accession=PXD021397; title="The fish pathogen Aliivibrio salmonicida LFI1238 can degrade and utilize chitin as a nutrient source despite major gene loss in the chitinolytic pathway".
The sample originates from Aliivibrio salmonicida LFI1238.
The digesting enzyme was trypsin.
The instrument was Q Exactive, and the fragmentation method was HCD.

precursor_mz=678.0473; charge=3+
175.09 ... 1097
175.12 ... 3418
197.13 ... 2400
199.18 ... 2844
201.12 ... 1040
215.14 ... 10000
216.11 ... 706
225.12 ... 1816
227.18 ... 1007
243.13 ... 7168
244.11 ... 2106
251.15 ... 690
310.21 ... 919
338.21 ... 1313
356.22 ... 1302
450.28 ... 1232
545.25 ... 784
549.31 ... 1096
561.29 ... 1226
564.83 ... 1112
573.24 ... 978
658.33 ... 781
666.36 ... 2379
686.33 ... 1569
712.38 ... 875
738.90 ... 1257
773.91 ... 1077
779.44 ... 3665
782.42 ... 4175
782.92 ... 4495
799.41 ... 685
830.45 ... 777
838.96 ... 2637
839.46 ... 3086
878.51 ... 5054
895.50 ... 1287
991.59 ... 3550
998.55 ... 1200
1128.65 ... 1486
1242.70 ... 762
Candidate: ELIISSFNHLVLSEFKR
Probability: 0.99
Share of listed intensity explained: 81%
Bonds covered: 12 of 16
Protein: Glycerophosphoryl diester phosphodiesterase (VSAL_II0337, B6EQW1)
Position in protein: 139-155
Measured neutral mass: 2031.120 Da
Stretches of unproven order: E1-L2, S6-F7, S13-E14, F15-K16
Peak identities:
  175.12 y(1)
  199.18 int(LI-CO)
  201.12 int(IS)
  215.14 a(2)
  225.12 b(2)-H2O
  227.18 int(LI)
  243.13 b(2)
  251.15 int(HL)
  338.21 b(3)-H2O
  356.22 b(3)
  450.28 y(3)
  564.83 y(9)²⁺
  666.36 y(5)
  738.90 y(12)²⁺
  773.91 y(13)-NH3²⁺
  779.44 y(6)
  782.42 y(13)²⁺
  782.92 b(14)-H2O²⁺
  830.45 y(14)-NH3²⁺
  838.96 y(14)²⁺
  839.46 y(14)²⁺ M+1
  878.51 y(7)
  895.50 y(15)²⁺
  991.59 y(8)
  1128.65 y(9)
  1242.70 y(10)